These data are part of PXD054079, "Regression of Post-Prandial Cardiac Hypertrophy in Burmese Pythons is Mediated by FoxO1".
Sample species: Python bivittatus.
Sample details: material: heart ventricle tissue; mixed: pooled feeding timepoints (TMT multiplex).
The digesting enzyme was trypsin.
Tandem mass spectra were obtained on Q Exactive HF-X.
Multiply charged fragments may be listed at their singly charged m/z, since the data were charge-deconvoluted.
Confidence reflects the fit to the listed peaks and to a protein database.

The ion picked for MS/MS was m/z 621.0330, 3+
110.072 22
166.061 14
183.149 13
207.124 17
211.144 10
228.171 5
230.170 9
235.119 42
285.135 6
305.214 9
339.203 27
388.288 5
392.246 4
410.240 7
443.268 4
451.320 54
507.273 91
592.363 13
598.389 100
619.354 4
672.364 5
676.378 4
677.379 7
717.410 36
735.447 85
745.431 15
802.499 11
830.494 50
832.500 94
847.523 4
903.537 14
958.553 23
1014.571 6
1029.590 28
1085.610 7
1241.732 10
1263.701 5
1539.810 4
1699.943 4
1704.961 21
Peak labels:
mz,ion
451.32,y1
598.39,y2
735.45,y3
832.50,y4
903.54,y5
1241.73,y8
392.25,b1
507.27,b2
717.41,b4
830.49,b5
958.55,b6
1029.59,b7
1263.70,b9
1014.57,y6-NH3
592.36,a3
802.50,a5
183.15,IP-CO internal
207.12,PH-CO internal
211.14,IP internal
235.12,PH internal
285.14,HF internal
339.20,PIQ internal
410.24,PIQA internal
110.07,imm H
305.21,whole tag
Ranked matches:
1) [TMTpro]-SDIPIQAPHFK[TMTpro]: 99%
PTMs: a TMTpro tag on the N-terminus and a TMTpro tag on K11
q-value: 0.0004
Observed mass: 1860.077 Da
Order not fixed by the main ion series: none